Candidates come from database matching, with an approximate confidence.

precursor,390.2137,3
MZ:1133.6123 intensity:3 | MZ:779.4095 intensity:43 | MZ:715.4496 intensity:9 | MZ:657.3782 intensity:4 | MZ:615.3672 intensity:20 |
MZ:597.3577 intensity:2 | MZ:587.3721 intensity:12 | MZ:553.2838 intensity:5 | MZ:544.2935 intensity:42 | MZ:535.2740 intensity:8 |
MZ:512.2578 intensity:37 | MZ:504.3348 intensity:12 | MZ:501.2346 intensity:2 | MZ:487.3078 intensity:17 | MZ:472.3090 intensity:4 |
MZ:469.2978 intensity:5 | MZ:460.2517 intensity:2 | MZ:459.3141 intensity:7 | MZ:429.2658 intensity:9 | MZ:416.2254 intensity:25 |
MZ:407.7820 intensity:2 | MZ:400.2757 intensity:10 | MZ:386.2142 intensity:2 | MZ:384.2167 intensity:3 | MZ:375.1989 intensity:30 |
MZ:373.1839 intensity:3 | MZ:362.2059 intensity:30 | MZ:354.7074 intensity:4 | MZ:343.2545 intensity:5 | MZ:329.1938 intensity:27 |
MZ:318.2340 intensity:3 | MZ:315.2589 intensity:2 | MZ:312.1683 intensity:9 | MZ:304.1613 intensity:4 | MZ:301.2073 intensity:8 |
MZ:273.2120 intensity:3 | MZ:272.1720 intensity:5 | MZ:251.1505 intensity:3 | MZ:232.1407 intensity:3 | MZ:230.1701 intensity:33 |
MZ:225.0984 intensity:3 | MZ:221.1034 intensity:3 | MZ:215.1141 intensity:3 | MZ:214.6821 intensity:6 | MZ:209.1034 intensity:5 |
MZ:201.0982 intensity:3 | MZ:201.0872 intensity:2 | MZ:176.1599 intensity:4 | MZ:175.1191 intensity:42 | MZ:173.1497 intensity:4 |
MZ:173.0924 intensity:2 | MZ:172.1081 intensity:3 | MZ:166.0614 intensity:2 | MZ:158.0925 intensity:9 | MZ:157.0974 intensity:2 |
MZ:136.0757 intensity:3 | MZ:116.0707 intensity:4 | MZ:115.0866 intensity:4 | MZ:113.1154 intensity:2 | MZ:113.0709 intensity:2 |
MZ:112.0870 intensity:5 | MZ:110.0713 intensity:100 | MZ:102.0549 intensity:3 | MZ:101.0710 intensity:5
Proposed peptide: (+229.16)-AQDLHAER - near certain, 99%
Modified residues: a TMT 6/10/11-plex tag on the N-terminus; Formula: C46[13C]4H82N15[15N]O16; Calculated mass: 1167.6199 Da; Cleavages seen: 7 of 7; Protein match: Prostaglandin E synthase 2 (PTGES2, Q9H7Z7); Position in protein: 82-89; Species: Homo sapiens; Precursor neutral mass: 1167.619 Da
Annotation:
- 101.0710: imm(Q)
- 102.0549: imm(E)
- 110.0713: imm(H)
- 112.0870: imm(R-17)
- 158.0925: y1-17
- 173.0924: internal AE-28
- 175.1191: y1
- 201.0872: internal AE
- 209.1034: internal HA
- 230.1701: tag ion
- 251.1505: internal LH
- 273.2120: a1
- 301.2073: b1
- 304.1613: y2
- 375.1989: y3
- 429.2658: b2
- 512.2578: y4
- 544.2935: b3
- 657.3782: b4

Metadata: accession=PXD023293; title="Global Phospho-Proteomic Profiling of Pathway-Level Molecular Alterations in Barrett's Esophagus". In terms of species, the sample is from Homo sapiens. Experimental condition: material: esophageal biopsy; multiplexed: Barrett's esophagus, paired adjacent normal and non-Barrett's control biopsies. The protein sample was treated with trypsin for digestion. The instrument was Q Exactive HF-X. Processing: isotope clusters collapsed and converted to charge 1; other peaks left as measured.